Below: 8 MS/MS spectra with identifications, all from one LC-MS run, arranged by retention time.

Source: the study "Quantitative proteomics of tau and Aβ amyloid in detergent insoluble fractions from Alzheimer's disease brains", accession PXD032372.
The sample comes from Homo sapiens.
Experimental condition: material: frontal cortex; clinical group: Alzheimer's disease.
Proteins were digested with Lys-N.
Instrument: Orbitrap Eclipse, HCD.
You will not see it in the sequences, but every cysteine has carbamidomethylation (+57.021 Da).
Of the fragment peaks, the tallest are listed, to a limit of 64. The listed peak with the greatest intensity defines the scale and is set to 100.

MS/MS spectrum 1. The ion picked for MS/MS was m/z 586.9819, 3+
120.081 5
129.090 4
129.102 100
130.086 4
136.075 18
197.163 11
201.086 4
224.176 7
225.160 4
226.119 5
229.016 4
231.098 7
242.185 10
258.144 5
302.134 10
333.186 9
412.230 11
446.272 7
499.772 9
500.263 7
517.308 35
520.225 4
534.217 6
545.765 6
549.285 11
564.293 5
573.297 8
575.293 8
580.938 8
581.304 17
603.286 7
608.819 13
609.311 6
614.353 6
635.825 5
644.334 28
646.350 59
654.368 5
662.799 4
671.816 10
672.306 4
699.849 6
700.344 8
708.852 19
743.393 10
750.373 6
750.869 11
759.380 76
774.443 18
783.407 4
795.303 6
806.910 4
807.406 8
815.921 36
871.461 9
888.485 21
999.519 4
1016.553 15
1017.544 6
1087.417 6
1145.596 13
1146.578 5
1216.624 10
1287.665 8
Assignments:
ion	m/z
y3+	333.186
y4+	446.272
y5+	517.308
y6+	646.350
y7+	774.443
y8+	888.485
y9+	1016.553
y10+	1145.596
y10++	573.297
y11+	1216.624
y11++	608.819
y12+	1287.665
y12++	644.334
y13++	708.852
y14++	759.380
y15++	815.921
b2+	242.185
b6+	614.353
b7+	743.393
b8+	871.461
y9-NH3+	999.519
y9-H2O++	499.772
y9-NH3++	500.263
y10-H2O++	564.293
y12-NH3++	635.825
y13-H2O++	699.849
y13-NH3++	700.344
y14-H2O++	750.373
y14-NH3++	750.869
y15-H2O++	806.910
y15-NH3++	807.406
b2-H2O+	224.176
b2-NH3+	225.160
b14-NH3++	783.407
parent-NH3+++	581.304
int EA	201.086
int TE	231.098
int KE	258.144
int TEA	302.134
Candidate: KLTEAAEQNKEAIRSA - almost certain

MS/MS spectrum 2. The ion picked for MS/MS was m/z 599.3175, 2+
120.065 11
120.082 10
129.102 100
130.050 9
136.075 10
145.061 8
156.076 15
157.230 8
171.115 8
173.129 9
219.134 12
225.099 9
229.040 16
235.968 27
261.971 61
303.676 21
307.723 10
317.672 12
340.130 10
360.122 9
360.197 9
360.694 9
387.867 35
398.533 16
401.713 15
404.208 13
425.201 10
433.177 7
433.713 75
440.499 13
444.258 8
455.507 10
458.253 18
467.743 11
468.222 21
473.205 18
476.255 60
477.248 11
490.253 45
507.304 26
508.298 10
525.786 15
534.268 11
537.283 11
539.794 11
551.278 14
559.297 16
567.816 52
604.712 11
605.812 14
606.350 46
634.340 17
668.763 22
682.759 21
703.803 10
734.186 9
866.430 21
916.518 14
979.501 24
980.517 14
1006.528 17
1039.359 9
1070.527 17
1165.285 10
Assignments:
ion	m/z
y1+	120.065
y2+	219.134
b4+	507.304
b6++	360.197
b7+	866.430
b7++	433.713
b8+	979.501
b8++	490.253
b9++	539.794
b7-NH3++	425.201
Candidate: KLQHPDM(+15.99)LVT - almost certain

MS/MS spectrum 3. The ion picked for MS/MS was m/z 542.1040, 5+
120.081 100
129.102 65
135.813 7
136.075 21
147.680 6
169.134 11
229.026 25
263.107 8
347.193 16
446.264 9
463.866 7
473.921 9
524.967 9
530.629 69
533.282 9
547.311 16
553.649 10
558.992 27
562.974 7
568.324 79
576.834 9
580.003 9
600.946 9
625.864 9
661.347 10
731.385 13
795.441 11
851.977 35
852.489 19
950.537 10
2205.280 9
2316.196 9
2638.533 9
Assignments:
ion	m/z
y3+	347.193
y4+	446.264
y5+	547.311
y6+	661.347
b15+++	473.921
b17++	795.441
b17+++	530.629
b18++	851.977
b18+++	568.324
Imm-F	120.081
Candidate: KLVGGTTPGKGGQTHLGLPVFNTVKEA - highly likely

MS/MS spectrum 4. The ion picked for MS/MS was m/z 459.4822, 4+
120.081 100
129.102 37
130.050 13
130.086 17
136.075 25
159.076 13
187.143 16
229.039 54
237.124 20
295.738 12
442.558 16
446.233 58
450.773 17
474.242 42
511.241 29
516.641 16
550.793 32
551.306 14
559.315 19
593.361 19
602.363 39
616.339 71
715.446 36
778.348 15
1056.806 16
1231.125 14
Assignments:
ion	m/z
y4+	446.233
y5+	559.315
y6+	616.339
b8++	511.241
Imm-F	120.081
Candidate: KDKWSNFDPTGLERAA - highly likely

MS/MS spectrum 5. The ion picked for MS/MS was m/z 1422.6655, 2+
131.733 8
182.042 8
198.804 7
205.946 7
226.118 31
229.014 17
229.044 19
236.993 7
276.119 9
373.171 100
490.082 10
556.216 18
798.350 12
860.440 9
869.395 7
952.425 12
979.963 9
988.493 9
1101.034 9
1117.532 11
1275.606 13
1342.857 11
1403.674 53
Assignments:
ion	m/z
y2+	276.119
y3+	373.171
b8+	860.440
b10+	988.493
b11+	1117.532
b13+	1275.606
b14+	1403.674
b19++	979.963
int QP	226.118
Candidate: KIGTETTEGAESAQPEAEELEATVPQE - highly likely

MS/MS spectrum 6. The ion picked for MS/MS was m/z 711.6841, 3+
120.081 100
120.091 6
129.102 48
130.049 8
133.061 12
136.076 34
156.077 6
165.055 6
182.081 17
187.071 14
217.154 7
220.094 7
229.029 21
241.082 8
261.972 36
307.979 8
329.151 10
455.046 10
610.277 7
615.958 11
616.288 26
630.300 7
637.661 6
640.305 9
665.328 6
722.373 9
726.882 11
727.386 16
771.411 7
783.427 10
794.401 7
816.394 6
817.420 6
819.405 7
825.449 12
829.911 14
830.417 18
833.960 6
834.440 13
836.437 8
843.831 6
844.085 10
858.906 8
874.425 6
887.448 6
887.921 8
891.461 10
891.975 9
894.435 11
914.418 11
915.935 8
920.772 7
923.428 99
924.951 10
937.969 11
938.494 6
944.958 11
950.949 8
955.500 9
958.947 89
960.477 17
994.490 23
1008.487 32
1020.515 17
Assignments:
ion	m/z
y2+	217.154
b1+	130.049
b15++	923.428
b16++	958.947
b17++	1008.487
b2-H2O+	241.082
b15-H2O++	914.418
Candidate: (+42.01)-SESELGRKWDRCLADAVV - highly likely

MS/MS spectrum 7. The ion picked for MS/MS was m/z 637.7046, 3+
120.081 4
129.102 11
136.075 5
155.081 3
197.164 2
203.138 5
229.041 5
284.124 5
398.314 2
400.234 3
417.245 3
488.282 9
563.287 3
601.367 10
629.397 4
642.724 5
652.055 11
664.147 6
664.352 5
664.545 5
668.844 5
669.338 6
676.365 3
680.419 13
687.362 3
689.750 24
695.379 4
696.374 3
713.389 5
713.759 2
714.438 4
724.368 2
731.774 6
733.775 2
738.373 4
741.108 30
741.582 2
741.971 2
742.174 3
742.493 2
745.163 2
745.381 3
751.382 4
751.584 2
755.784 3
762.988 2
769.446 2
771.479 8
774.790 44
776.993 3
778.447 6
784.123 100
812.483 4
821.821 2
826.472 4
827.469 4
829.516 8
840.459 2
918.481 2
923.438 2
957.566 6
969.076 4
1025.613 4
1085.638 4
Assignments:
ion	m/z
y5+	629.397
y6+	742.493
y7+	829.516
y8+	957.566
y9+	1085.638
b6+	713.389
b7+	826.472
y7-NH3+	812.483
b2-H2O++	120.081
b6-H2O+	695.379
b6-NH3+	696.374
Candidate: KQQIQSIQQSIERLLV - highly likely

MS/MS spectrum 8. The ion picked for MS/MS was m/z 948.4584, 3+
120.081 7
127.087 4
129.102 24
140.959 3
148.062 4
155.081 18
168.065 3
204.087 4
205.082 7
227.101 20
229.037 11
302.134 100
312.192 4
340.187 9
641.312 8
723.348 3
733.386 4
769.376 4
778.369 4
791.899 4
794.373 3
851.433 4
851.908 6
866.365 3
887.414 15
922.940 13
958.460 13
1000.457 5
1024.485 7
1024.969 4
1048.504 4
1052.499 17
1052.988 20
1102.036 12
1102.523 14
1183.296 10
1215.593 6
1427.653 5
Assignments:
ion	m/z
y1+	148.062
y2+	205.082
y3+	302.134
y6+	641.312
b13+	1427.653
b14++	778.369
b15++	851.908
b16++	887.414
b17++	922.940
b18++	958.460
b20++	1052.499
b21++	1102.036
b14-H2O++	769.376
int PG-CO	127.087
int PG	155.081
int PE	227.101
int PEI	340.187
Imm-F	120.081
Candidate: KTPHCFLTDQGAAQFAAAMGVPEIPGE - highly likely